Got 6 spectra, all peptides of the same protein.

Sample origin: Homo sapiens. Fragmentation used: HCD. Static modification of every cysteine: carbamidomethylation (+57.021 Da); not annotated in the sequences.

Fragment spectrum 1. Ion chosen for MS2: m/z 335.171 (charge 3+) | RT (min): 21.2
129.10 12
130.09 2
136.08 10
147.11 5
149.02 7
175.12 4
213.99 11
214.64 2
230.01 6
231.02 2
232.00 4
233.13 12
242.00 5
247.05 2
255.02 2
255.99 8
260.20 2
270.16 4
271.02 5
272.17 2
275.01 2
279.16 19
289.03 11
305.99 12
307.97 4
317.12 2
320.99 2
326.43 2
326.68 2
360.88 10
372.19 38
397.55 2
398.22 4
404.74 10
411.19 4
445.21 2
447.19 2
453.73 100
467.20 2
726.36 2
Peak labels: 175.12 y1 | 272.17 y2 | 214.64 y3++ | 279.16 y4++ | 372.19 y6++ | 453.73 y7++ | 447.19 b4 | 270.16 y4-H2O++ | 726.36 y6-NH3 | 445.21 y7-NH3++ | 233.13 a2 | 136.08 immonium Y
Leading candidate: PYGEERPR
Estimated probability: 99%

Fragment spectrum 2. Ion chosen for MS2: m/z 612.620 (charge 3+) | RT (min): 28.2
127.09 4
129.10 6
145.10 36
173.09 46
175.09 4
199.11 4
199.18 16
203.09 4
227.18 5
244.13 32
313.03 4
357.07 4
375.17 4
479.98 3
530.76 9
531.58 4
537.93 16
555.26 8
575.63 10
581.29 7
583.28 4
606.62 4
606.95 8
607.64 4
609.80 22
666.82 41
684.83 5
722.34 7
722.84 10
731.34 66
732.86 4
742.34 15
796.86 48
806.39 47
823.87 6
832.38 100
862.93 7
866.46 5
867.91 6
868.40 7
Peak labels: 530.76 y9++ | 581.29 y10++ | 609.80 y11++ | 666.82 y12++ | 731.34 y13++ | 796.86 y14++ | 531.58 y14+++ | 832.38 y15++ | 555.26 y15+++ | 867.91 y16++ | 173.09 b2 | 244.13 b3 | 375.17 b4 | 722.34 y13-H2O++ | 823.87 y15-NH3++ | 145.10 a2 | 606.62 p-H2O+++ | 606.95 p-NH3+++ | 175.09 int(AM-CO) | 203.09 int(AM) | 722.84 y13-H2O++ M+1
Leading candidate: TAAMENGTGPYGEERPR
Estimated probability: 99%

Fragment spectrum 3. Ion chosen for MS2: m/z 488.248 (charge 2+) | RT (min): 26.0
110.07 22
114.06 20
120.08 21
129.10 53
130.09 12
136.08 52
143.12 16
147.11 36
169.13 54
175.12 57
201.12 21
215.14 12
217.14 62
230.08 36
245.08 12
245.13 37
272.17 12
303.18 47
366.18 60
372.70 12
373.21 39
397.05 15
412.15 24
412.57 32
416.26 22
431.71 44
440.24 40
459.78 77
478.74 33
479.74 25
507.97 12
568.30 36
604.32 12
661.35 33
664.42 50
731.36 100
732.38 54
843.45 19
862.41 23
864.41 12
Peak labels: 175.12 y1 | 303.18 y2 | 440.24 y3 | 568.30 y4 | 731.36 y5 | 366.18 y5++ | 862.41 y6 | 431.71 y6++ | 245.13 b2 | 217.14 a2 | 479.74 p-NH3++ | 110.07 immonium H | 136.08 immonium Y
Leading candidate: LMYQHQR
Estimated probability: 99%

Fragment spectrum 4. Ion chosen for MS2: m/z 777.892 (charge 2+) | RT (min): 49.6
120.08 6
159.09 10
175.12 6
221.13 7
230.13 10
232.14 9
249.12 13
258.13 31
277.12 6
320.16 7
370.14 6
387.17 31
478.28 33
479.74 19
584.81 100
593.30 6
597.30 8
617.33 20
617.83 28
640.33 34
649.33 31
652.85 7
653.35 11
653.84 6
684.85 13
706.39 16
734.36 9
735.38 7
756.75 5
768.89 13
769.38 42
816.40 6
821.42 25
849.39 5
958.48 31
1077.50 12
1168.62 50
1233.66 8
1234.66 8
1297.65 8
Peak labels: 175.12 y1 | 232.14 y2 | 478.28 y4 | 706.39 y6 | 821.42 y7 | 958.48 y8 | 479.74 y8++ | 1168.62 y10 | 584.81 y10++ | 1297.65 y11 | 649.33 y11++ | 684.85 y12++ | 258.13 b2 | 387.17 b3 | 597.30 b5 | 734.36 b6 | 849.39 b7 | 1077.50 b9 | 640.33 y11-H2O++ | 230.13 a2 | 768.89 p-H2O++ | 769.38 p-NH3++ | 120.08 immonium F | 159.09 immonium W
Leading candidate: WAEPIHDLDFVGR
Estimated probability: 99%

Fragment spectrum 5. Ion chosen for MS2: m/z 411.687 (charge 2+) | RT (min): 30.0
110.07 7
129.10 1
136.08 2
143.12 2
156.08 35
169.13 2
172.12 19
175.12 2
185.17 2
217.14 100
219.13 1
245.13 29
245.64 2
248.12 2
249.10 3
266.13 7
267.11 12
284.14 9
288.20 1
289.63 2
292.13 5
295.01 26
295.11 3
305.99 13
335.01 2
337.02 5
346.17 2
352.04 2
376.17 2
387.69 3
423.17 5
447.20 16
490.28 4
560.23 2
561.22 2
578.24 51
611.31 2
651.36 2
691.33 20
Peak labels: 156.08 y1 | 284.14 y2 | 447.20 y3 | 578.24 y4 | 289.63 y4++ | 691.33 y5 | 346.17 y5++ | 245.13 b2 | 376.17 b3 | 266.13 y2-H2O | 267.11 y2-NH3 | 560.23 y4-H2O | 561.22 y4-NH3 | 217.14 a2 | 292.13 int(YQ) | 295.11 int(MY) | 423.17 int(MYQ) | 110.07 immonium H | 136.08 immonium Y
Leading candidate: MLMYQH
Estimated probability: 98%

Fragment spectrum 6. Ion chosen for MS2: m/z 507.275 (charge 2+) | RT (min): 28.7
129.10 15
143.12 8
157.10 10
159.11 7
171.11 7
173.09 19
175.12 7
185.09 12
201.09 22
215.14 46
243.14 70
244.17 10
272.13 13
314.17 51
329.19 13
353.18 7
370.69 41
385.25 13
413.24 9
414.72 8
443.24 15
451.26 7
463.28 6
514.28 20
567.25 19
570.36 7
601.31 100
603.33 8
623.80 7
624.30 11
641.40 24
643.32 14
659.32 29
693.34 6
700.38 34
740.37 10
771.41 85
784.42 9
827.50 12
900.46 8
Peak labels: 175.12 y1 | 329.19 y3 | 443.24 y4 | 514.28 y5 | 601.31 y6 | 700.38 y7 | 771.41 y8 | 900.46 y9 | 243.14 b2 | 314.17 b3 | 413.24 b4 | 215.14 a2 | 385.25 a4 | 143.12 int(AV-CO) | 171.11 int(AV) | 173.09 int(EA-CO) | 201.09 int(EA)
Leading candidate: LEAVSANPGR
Estimated probability: 99%

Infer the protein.
tRNA (guanine(26)-N(2))-dimethyltransferase (TRMT1, Q9NXH9).

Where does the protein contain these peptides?
TAAMENGTGPYGEERPR (34-50), PYGEERPR (43-50), MLMYQH (215-220), LMYQHQR (216-222), WAEPIHDLDFVGR (398-410), LEAVSANPGR (412-421).

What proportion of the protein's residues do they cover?
That is 48 of 659 residues, so 7%.